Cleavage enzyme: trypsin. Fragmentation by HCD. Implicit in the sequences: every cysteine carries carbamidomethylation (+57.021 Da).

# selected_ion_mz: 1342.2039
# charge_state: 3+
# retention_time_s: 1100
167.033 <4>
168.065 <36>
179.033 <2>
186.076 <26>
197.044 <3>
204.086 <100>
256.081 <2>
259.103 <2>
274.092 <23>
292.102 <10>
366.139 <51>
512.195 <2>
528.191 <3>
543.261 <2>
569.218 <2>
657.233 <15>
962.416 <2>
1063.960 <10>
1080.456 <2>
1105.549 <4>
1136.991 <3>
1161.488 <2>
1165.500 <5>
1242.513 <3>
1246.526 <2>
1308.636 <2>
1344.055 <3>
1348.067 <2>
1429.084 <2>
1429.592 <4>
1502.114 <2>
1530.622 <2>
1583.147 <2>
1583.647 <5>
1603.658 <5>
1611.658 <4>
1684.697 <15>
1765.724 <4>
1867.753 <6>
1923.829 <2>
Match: unknown